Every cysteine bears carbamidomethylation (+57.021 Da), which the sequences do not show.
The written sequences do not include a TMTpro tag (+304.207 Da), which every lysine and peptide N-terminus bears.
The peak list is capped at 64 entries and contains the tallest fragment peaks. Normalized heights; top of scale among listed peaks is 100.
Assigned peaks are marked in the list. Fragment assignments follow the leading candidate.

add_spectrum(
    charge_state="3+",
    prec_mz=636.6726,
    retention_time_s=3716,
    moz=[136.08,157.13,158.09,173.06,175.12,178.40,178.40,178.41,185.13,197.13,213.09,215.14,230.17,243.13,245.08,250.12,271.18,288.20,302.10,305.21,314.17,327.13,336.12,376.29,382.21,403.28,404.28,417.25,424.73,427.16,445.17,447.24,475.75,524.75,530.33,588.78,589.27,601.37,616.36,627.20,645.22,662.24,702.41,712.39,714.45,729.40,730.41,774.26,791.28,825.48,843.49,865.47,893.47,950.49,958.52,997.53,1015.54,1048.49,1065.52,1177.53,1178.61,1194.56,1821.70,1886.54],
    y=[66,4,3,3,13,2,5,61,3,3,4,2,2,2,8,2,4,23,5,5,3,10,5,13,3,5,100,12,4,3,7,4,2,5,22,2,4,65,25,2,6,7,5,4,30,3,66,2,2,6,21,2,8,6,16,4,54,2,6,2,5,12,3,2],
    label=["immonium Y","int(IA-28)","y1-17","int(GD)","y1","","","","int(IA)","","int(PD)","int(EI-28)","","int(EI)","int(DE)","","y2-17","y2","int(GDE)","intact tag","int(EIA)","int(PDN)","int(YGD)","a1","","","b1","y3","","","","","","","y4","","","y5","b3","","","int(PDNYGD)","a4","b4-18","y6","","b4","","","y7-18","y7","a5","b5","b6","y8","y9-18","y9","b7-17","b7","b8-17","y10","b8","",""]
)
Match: VPDNYGDEIAIELR (high)
Formula: C78[13C]7H135N19[15N]2O28
Monoisotopic mass: 1906.9961 Da
Precursor error: -0.1 ppm
Matched intensity: 83%
Backbone bonds with an ion: 12 of 13
From protein: Regulator of nonsense transcripts 1 (UPF1, Q92900)
Location: 394-407
Organism: Homo sapiens
Stretches of unproven order: P2-D3

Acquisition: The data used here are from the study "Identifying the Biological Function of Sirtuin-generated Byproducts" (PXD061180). The sample is from Homo sapiens. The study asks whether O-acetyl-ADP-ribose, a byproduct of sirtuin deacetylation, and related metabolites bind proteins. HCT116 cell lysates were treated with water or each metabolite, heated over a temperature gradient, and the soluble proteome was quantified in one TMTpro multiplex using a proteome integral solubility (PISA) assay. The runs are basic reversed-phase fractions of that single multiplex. Proteins were cut into peptides with trypsin. Instrument: Orbitrap Fusion Lumos; fragmentation: HCD.